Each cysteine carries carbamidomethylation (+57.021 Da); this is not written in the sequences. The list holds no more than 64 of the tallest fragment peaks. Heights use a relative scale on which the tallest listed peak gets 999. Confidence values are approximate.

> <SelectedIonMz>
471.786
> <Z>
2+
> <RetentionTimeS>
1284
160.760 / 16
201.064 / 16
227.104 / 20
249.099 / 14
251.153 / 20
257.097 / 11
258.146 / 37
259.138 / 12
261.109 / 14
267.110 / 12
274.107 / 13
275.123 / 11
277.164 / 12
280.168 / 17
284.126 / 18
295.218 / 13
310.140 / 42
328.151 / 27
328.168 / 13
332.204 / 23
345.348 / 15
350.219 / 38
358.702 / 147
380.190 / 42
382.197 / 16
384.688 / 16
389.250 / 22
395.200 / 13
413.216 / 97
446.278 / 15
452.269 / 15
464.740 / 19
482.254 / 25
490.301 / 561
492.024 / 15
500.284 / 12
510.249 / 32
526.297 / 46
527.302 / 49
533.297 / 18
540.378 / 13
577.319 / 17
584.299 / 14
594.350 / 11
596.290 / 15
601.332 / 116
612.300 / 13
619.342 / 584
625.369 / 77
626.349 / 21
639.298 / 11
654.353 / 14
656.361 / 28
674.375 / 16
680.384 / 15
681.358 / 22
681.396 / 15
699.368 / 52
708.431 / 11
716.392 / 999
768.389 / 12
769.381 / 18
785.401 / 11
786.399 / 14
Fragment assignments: 227.10 [int PE]; 259.14 [y2-NH3]; 310.14 [int PET-H2O]; 328.15 [int PET]; 358.70 [y6^2]; 389.25 [y3]; 490.30 [y4]; 601.33 [y5-H2O]; 619.34 [y5]; 699.37 [y6-NH3]; 716.39 [y6]
Interpretation: LIPETLTR
Reliability: near certain, 98%
Could also be: -
Explained intensity: 70%; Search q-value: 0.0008; Measured neutral mass: 941.557 Da; Residues the ladder does not order: L6-R8

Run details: The biological source of the sample is Ovis aries. Digest: trypsin. Mass spectrometer used: timsTOF Pro.